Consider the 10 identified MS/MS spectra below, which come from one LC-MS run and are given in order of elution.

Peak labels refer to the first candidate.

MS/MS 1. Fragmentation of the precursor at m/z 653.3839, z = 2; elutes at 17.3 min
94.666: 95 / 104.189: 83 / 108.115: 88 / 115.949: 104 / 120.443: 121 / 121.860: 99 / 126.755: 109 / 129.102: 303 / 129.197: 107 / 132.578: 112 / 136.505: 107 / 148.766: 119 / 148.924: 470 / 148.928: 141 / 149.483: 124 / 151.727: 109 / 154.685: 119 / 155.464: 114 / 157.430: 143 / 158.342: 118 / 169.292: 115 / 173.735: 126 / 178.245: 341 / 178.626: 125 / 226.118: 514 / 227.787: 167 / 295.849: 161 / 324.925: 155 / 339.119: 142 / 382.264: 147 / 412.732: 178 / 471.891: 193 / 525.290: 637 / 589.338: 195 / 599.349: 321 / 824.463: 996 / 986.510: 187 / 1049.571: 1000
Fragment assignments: 599.349 is y6, 824.463 is y8 +PQ, 412.732 is y8^2, 1049.571 is y10 +PQ, 525.290 is y10^2, 589.338 is y11^2 +K, 129.102 is y1-18
Candidate sequences:
* KKPQPQPQGAVK	90%

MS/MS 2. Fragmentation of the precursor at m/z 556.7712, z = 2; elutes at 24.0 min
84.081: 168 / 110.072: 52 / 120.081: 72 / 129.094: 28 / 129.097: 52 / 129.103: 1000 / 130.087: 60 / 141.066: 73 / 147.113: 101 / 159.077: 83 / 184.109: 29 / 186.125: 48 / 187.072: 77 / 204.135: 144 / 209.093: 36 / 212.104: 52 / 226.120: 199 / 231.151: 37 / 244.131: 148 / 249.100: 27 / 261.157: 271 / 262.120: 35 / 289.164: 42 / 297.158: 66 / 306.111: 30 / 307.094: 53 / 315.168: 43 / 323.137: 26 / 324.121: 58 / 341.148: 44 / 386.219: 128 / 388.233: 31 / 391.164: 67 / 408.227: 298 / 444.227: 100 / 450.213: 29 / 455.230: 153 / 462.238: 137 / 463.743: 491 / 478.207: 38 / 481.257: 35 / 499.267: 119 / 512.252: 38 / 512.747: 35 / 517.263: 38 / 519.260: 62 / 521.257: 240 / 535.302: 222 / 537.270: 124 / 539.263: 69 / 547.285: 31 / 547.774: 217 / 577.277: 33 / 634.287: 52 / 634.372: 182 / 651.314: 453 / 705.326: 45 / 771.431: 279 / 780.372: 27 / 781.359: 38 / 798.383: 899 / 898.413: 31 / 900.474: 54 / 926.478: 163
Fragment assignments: 147.113 is y1 +K, 204.135 is y2 +G, 261.157 is y3 +G, 408.227 is y4 +F, 537.270 is y5 +E, 651.314 is y6 +N, 798.383 is y7 +F, 926.478 is y8 +K, 463.743 is y8^2, 521.257 is y9^2 +D, 187.072 is b2 +AD, 315.168 is b3 +K, 462.238 is b4 +F, 705.326 is b6 +NE, 129.103 is y1-18, 130.087 is y1-17, 186.125 is y2-18, 244.131 is y3-17, 519.260 is y5-18, 634.287 is y6-17, 780.372 is y7-18, 781.359 is y7-17, 455.230 is y8-17^2, 512.252 is y9-18^2, 512.747 is y9-17^2, 297.158 is b3-18, 444.227 is b4-18, 159.077 is a2, 547.774 is prec-18^2, 262.120 is internal FN, 391.164 is internal FNE, 84.081 is imm(K-17), 120.081 is imm(F)
Candidate sequences:
* ADKFNEFGGK	99%
Probable co-eluting peptide: NPEHVFVGGR [z=2] - 212.104 is b2, 289.164 is y3, 341.148 is b3, 388.233 is y4, 478.207 is b4, 535.302 is y5, 577.277 is b5, 634.372 is y6, 771.431 is y7, 900.474 is y8

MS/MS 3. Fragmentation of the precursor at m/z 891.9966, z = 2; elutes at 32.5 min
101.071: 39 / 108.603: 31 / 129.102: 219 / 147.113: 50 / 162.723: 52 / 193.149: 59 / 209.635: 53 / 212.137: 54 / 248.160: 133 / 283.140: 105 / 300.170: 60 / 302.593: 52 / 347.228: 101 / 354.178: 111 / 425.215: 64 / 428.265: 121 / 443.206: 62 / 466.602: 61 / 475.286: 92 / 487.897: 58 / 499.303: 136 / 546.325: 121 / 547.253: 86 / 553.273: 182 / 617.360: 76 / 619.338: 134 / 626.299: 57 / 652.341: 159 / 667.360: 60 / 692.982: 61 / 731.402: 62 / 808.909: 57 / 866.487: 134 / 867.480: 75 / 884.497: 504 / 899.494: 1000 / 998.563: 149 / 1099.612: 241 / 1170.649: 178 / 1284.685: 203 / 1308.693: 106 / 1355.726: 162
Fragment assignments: 147.113 is y1 +K, 248.160 is y2 +T, 347.228 is y3 +V, 475.286 is y4 +Q, 546.325 is y5 +A, 617.360 is y6 +A, 731.402 is y7 +N, 899.494 is y9 +PA, 998.563 is y10 +V, 1099.612 is y11 +T, 1170.649 is y12 +A, 1284.685 is y13 +N, 1355.726 is y14 +A, 428.265 is b3 +KLW, 499.303 is b4 +A, 884.497 is b8, 619.338 is b12^2, 1308.693 is b13 +A, 129.102 is y1-18, 667.360 is b6-17, 866.487 is b8-18, 867.480 is b8-17, 283.140 is internal PAN, 300.170 is internal LW, 354.178 is internal PANA, 425.215 is internal PANAA, 443.206 is internal WANA, 553.273 is internal PANAAQ, 101.071 is imm(Q)
Candidate sequences:
* KLWANATVPANAAQVTK	99%

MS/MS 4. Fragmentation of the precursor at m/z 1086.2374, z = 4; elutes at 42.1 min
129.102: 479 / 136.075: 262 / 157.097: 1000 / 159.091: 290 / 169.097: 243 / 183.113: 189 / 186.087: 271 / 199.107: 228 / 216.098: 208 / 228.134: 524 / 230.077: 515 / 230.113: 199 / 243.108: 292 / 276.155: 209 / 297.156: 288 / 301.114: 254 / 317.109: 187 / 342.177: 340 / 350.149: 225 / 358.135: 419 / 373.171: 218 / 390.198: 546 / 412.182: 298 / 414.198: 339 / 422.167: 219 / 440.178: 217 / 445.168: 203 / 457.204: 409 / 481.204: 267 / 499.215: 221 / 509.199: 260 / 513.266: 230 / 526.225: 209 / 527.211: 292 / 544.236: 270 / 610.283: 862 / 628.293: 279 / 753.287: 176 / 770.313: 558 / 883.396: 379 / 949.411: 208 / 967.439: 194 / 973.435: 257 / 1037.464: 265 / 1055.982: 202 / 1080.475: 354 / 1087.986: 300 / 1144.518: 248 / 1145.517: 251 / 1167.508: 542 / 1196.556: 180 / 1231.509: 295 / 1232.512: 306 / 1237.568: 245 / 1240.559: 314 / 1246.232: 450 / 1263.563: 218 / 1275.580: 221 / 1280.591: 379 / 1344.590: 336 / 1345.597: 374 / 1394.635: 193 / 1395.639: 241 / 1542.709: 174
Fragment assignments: 276.155 is y2 +EK, 390.198 is y3 +N, 610.283 is y5 +GY, 770.313 is y6 +C(+57.02), 883.396 is y7 +L, 1231.509 is y10 +SNM(+15.99), 1344.590 is y11 +L, 157.097 is b2 +VG, 228.134 is b3 +A, 342.177 is b4 +N, 457.204 is b5 +D, 544.236 is b6 +S, 373.171 is y3-17, 753.287 is y6-17, 1080.475 is y9-64, 1280.591 is y11-64, 1394.635 is y12-64, 1167.508 is y20-17^2, 440.178 is b5-17, 526.225 is b6-18, 527.211 is b6-17, 129.102 is a2, 186.087 is internal AN, 199.107 is internal PT, 216.098 is internal SQ, 230.077 is internal ND, 230.113 is internal TQ, 243.108 is internal GAN, 301.114 is internal AND, 317.109 is internal NDS, 350.149 is internal YW, 358.135 is internal GAND, 414.198 is internal PTSQ, 513.266 is internal PTSQV, 628.293 is internal PTSQVD, 136.075 is imm(Y), 159.091 is imm(W), 1232.512 is y10 M+1, 1345.597 is y11 M+1, 1395.639 is y12-64 M+1
Candidate sequences:
* VGANDSPTSQVDNDNKYWITQGQAM(+15.99)FNLSNM(+15.99)LC(+57.02)GYNEK	90%

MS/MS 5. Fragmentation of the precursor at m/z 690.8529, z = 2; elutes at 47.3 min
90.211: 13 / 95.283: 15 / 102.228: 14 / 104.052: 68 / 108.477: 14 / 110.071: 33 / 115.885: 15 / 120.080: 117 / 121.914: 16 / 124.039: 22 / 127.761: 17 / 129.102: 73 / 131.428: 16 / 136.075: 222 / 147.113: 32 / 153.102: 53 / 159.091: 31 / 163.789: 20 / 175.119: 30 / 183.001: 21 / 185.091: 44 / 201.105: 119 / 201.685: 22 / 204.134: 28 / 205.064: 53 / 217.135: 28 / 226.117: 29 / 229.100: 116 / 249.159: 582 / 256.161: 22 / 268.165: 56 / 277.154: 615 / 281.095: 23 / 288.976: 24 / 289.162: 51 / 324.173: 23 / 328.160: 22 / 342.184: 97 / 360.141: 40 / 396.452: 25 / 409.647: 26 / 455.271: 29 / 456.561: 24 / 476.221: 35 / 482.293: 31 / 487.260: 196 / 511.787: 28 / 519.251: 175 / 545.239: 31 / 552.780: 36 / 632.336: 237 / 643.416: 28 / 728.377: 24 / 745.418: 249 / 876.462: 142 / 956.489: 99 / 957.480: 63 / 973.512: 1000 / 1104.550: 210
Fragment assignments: 289.162 is y2 +RN, 519.251 is y4 +TE, 632.336 is y5 +I, 745.418 is y6 +L, 876.462 is y7 +M, 973.512 is y8 +P, 487.260 is y8^2, 1104.550 is y9 +M, 552.780 is y9^2, 277.154 is b2 +LY, 956.489 is y8-17, 249.159 is a2, 201.105 is internal MP-28, 229.100 is internal MP, 342.184 is internal PML, 360.141 is internal MPM, 455.271 is internal PMLI, 104.052 is imm(M), 136.075 is imm(Y)
Candidate sequences:
* LYMPMLITERN	99%

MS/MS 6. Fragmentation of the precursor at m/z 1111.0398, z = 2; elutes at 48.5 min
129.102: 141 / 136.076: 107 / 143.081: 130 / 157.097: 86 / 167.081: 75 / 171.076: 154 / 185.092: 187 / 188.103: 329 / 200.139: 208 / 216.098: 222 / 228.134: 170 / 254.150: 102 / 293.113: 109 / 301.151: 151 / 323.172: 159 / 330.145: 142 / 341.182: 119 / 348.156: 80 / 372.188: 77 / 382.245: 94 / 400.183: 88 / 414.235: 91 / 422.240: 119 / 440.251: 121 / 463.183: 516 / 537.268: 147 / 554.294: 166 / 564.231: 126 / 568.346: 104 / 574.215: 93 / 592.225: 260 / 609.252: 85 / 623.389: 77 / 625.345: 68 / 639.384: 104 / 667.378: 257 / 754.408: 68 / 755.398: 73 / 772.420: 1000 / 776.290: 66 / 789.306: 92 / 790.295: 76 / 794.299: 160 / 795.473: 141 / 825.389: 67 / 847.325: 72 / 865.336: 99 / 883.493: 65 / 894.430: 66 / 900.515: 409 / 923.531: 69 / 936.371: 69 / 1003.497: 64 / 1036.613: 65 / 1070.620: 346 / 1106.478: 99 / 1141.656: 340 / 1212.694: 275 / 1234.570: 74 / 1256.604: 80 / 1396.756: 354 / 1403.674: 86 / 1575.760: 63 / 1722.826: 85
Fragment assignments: 825.389 is y7, 1256.604 is y12, 1403.674 is y13 +F, 1575.760 is y15 +TA, 1722.826 is y16 +F, 400.183 is b4, 129.102 is y1-18, 372.188 is a4, 136.076 is imm(Y)
Candidate sequences:
* GDNIVFTAFGAGFVHGASYYK	90%

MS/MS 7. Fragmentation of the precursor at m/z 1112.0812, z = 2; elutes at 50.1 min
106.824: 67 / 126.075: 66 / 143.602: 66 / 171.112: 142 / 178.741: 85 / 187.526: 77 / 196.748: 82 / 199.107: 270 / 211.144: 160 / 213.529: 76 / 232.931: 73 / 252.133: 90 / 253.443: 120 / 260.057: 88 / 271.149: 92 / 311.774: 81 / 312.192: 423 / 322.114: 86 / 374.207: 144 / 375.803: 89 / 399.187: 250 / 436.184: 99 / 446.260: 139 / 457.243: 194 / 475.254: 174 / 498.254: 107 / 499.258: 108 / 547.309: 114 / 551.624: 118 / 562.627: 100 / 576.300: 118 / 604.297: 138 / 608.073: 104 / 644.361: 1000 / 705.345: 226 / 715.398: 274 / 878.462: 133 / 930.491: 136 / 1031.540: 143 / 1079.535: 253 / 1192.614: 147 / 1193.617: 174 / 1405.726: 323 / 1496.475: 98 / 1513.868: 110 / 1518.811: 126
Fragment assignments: 446.260 is y4, 547.309 is y5 +T, 644.361 is y6 +P, 715.398 is y7 +A, 878.462 is y8 +Y, 1079.535 is y10 +SN, 1192.614 is y11 +I, 1405.726 is y13 +NV, 1518.811 is y14 +I, 199.107 is b2 +TP, 312.192 is b3 +L, 475.254 is b4 +Y, 576.300 is b5 +T, 705.345 is b6 +E, 1031.540 is b9 +INV, 457.243 is b4-18, 171.112 is a2, 211.144 is internal PL, 374.207 is internal PLY, 399.187 is internal PTAE, 436.184 is internal SNYA, 498.254 is internal PTAEV, 604.297 is internal PLYTE, 1193.617 is y11 M+1
Candidate sequences:
* TPLYTEINVISNYAPTAEVK	99%

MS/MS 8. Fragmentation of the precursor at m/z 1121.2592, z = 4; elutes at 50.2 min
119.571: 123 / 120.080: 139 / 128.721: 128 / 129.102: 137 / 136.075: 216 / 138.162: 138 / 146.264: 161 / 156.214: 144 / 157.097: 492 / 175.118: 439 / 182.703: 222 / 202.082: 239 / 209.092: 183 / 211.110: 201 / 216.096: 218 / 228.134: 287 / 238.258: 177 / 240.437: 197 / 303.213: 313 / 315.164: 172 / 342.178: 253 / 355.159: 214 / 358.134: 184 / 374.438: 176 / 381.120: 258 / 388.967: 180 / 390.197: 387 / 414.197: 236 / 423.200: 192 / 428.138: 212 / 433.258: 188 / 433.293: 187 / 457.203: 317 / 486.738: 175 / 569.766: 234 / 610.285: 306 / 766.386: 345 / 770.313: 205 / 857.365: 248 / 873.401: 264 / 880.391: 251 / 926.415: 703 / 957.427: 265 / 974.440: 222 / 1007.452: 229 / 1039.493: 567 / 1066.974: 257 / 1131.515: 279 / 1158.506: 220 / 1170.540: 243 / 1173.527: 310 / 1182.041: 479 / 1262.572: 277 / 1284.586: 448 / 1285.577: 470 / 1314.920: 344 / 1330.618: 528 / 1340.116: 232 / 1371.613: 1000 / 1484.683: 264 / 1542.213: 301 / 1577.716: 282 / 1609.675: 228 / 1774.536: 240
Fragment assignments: 175.118 is y1 +R, 303.213 is y2 +K, 766.386 is y6, 926.415 is y7 +C(+57.02), 1039.493 is y8 +L, 1170.540 is y9 +M, 1284.586 is y10 +N, 1371.613 is y11 +S, 1484.683 is y12 +L, 873.401 is y14^2 +FN, 157.097 is b2 +VG, 228.134 is b3 +A, 342.178 is b4 +N, 457.203 is b5 +D, 957.427 is b10, 1285.577 is b13 +VDN, 1330.618 is y22-17^2, 129.102 is a2, 202.082 is internal SN, 216.096 is internal SQ, 315.164 is internal SQV, 358.134 is internal GAND, 381.120 is internal C(+57.02)GY, 414.197 is internal PTSQ, 120.080 is imm(F), 136.075 is imm(Y)
Candidate sequences:
* VGANDSPTSQVDNDNKYWITQGQAM(+15.99)FNLSNMLC(+57.02)GYNEKR	90%

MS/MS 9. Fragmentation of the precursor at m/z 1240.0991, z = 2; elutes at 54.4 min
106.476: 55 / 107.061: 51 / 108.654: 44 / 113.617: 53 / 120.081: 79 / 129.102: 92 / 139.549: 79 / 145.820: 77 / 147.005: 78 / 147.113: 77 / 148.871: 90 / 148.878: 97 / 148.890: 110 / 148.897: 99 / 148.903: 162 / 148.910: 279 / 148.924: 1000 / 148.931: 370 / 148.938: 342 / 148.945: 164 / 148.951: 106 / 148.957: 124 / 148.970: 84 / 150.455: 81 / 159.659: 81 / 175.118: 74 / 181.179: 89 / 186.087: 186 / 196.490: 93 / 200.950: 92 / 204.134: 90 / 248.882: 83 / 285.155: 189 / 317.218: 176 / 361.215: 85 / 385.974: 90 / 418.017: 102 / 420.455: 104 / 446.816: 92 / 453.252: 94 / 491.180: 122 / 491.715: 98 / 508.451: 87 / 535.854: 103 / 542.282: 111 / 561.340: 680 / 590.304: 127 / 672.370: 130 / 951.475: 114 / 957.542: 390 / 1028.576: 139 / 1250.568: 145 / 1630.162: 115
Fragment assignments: 147.113 is y1 +K, 204.134 is y2 +G, 317.218 is y3 +I, 561.340 is y5 +PF, 957.542 is y9, 1028.576 is y10 +A, 186.087 is b2 +GQ, 285.155 is b3 +V, 129.102 is y1-18, 672.370 is y6-18, 120.081 is imm(F)
Candidate sequences:
* GQVFWEFQGDGEAAPAVEPFIGK	90%

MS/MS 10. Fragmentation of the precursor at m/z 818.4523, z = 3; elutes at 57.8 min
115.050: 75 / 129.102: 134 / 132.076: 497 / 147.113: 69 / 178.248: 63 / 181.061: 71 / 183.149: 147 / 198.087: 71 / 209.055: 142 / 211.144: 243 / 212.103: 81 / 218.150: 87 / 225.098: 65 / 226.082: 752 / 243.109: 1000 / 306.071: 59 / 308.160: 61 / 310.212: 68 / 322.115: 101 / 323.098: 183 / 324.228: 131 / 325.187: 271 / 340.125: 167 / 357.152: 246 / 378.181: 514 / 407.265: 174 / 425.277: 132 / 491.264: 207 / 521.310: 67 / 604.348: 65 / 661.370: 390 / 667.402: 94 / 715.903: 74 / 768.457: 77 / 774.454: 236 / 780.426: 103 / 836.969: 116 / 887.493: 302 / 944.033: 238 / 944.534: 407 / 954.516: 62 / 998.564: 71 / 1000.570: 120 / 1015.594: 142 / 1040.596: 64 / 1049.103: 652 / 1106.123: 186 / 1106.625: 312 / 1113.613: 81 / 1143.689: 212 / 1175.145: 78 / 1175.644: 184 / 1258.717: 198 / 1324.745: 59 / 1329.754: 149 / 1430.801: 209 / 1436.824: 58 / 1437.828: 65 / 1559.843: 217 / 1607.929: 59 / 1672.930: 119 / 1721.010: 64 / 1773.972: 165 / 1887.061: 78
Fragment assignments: 147.113 is y1 +K, 218.150 is y2 +A, 378.181 is y3 +C(+57.02), 491.264 is y4 +I, 604.348 is y5 +L, 661.370 is y6 +G, 774.454 is y7 +L, 1015.594 is y9 +QL, 1143.689 is y10 +K, 1258.717 is y11 +D, 1329.754 is y12 +A, 1430.801 is y13 +T, 715.903 is y13^2, 1559.843 is y14 +E, 780.426 is y14^2, 1672.930 is y15 +L, 836.969 is y15^2, 1773.972 is y16 +T, 887.493 is y16^2, 1887.061 is y17 +I, 944.033 is y17^2, 1000.570 is y18^2 +I, 1049.103 is y19^2 +P, 1106.123 is y20^2 +N, 243.109 is b2 +NQ, 357.152 is b3 +N, 129.102 is y1-18, 998.564 is y9-17, 1040.596 is y19-17^2, 225.098 is b2-18, 226.082 is b2-17, 340.125 is b3-17, 183.149 is internal PI-28, 211.144 is internal PI, 212.103 is internal NP, 324.228 is internal PII, 325.187 is internal NPI, 425.277 is internal PIIT, 667.402 is internal PIITLE, 944.534 is y17^2 M+1, 1106.625 is y20^2 M+1
Candidate sequences:
* NQNPIITLETADKQLLGLIC(+57.02)AK	99%

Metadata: The sample was sourced from Prevotella intermedia ATCC 25611 = DSM 20706. The sample: strain: ATCC 25611. Proteolytic enzyme: trypsin. Measured on Orbitrap Fusion Lumos.